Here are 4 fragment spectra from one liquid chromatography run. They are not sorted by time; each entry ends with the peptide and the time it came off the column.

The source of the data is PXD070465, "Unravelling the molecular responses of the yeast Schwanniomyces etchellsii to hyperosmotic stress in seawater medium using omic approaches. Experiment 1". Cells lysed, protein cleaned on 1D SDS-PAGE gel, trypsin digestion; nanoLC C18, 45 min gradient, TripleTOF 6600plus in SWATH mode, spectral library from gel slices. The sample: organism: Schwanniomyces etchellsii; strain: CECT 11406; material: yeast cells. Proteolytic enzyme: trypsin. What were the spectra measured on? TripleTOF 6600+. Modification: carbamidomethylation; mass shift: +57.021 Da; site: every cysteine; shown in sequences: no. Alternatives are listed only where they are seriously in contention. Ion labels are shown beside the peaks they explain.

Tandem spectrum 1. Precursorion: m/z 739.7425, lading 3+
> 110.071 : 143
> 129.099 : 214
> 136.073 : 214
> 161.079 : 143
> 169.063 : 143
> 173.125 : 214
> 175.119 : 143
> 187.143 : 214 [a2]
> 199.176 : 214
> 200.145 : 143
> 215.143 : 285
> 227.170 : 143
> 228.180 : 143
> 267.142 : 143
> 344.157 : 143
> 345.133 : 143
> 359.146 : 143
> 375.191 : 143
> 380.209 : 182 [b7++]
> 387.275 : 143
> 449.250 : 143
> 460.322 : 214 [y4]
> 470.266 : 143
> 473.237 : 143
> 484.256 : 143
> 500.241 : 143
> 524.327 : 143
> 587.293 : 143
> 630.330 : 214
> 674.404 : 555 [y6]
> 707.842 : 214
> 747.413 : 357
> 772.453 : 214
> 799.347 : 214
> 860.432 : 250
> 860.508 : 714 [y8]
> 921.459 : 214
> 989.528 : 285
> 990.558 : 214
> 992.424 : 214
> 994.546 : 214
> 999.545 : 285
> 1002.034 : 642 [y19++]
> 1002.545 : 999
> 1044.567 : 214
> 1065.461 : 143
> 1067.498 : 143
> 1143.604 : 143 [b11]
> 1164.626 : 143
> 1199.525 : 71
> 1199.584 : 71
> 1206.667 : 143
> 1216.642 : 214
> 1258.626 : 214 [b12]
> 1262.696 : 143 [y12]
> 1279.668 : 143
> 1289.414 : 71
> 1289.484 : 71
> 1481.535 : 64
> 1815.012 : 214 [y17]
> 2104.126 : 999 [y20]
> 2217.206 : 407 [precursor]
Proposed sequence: ITGMSLRVPTSDVSVVDLTVK (firm, 99%)
Recorded at 28.4 min

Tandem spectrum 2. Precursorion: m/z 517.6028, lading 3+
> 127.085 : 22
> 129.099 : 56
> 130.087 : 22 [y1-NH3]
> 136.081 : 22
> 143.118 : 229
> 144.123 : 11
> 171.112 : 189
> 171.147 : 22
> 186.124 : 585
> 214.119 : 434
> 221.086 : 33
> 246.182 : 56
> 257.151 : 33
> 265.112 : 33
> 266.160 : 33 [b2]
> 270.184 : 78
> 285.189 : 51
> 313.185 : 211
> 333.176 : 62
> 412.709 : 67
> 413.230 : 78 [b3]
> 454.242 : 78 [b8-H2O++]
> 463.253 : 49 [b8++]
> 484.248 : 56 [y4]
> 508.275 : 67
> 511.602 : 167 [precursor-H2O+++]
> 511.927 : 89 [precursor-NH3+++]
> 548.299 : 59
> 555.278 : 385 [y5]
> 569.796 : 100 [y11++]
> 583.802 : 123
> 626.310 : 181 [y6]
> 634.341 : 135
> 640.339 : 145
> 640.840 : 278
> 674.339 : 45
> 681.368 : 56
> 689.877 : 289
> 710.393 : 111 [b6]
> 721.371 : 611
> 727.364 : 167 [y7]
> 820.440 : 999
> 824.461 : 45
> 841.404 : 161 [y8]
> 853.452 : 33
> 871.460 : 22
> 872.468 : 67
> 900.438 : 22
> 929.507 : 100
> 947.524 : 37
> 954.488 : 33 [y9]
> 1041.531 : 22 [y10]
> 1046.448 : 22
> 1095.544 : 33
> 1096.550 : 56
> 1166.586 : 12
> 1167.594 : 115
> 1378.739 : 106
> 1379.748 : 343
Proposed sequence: KHFPSINTAASYSK (firm, 99%)
Recorded at 11.4 min

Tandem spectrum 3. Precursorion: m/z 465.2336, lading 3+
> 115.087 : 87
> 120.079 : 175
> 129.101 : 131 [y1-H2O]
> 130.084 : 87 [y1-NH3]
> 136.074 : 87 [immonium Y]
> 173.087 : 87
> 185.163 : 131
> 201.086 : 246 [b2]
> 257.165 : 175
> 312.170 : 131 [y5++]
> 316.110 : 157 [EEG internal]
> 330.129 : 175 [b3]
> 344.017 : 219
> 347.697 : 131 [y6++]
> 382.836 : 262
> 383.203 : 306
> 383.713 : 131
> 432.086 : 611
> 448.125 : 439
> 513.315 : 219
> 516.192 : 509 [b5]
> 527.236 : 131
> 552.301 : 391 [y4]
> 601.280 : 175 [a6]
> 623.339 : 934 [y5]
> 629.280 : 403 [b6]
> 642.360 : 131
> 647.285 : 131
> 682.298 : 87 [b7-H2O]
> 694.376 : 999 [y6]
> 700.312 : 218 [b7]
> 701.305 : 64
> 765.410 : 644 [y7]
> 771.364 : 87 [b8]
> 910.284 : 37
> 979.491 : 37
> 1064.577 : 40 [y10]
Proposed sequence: AEEEGIAAAEYIK (firm, 99%)
Recorded at 19.1 min

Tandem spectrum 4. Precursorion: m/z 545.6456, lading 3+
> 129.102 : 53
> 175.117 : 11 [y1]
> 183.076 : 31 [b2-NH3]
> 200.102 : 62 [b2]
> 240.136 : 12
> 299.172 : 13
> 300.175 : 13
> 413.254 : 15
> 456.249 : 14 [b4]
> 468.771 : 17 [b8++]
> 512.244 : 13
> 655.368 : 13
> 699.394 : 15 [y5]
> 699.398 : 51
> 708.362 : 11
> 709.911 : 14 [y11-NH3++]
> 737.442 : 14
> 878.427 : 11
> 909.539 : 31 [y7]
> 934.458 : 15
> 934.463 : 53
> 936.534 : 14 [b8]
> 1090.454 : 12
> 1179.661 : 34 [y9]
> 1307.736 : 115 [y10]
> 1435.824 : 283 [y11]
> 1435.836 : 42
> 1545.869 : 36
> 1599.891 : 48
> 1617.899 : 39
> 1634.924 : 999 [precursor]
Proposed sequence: AQKQNRPLPQWIR (firm, 99%)
Recorded at 15.1 min